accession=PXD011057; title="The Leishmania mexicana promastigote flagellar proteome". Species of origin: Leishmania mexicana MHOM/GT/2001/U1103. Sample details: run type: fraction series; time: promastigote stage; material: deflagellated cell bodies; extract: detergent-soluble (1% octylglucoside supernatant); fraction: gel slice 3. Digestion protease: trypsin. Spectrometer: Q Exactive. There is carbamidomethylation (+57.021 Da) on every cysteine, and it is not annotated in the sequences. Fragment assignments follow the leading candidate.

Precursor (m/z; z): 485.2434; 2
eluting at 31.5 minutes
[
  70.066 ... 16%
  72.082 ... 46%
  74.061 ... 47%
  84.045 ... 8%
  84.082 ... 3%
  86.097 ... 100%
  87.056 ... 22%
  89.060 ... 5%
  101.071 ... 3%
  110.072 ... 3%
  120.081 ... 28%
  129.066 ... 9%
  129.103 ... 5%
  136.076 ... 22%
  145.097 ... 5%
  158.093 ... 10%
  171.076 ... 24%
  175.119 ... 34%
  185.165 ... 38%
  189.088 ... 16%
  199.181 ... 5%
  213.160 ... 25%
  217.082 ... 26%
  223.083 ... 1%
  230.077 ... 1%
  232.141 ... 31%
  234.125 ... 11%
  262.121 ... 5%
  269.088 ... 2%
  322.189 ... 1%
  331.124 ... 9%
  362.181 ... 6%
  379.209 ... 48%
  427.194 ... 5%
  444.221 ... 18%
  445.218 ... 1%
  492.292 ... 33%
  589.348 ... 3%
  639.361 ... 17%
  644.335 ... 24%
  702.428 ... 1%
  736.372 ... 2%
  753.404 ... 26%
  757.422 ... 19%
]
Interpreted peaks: 175.119 = y1 +R, 322.189 = y2 +F, 379.209 = y3 +G, 492.292 = y4 +I, 639.361 = y5 +F, 753.404 = y6 +N, 217.082 = b2 +TD, 331.124 = b3 +N, 158.093 = y1-NH3, 362.181 = y3-NH3, 736.372 = y6-NH3, 74.061 = a1, 189.088 = a2, 230.077 = int. DN, 86.097 = immonium L/I, 87.056 = immonium N, 120.081 = immonium F
Call: TDNFIGFR
Confidence: 99%
Chemical formula: C44H64N12O13
Calculated mass: 968.4716 Da
Intensity explained: 56%
Bond coverage: 6 of 7
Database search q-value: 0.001
Protein's organism: Leishmania mexicana
Measured neutral mass: 968.472 Da
Order taken from the database: T1-D2